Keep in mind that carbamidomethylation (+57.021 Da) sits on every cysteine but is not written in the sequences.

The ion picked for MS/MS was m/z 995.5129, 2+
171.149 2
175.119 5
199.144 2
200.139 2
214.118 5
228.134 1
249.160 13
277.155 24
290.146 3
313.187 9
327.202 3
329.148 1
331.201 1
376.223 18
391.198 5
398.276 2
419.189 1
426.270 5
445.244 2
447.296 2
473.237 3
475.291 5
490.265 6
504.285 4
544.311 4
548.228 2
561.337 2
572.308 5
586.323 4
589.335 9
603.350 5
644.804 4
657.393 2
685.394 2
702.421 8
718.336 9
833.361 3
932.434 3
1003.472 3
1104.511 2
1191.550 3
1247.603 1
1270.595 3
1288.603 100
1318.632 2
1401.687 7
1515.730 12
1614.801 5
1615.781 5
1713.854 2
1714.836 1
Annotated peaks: nothing assigned
Potential peptides: unidentified

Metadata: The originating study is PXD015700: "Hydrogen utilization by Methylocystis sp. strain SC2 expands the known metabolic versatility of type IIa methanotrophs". The sample comes from Methylocystis hydrogenophila. Experimental condition: strain: SC2; material: cells. Digestion of the proteins employed trypsin. Tandem mass spectra were obtained on Q Exactive.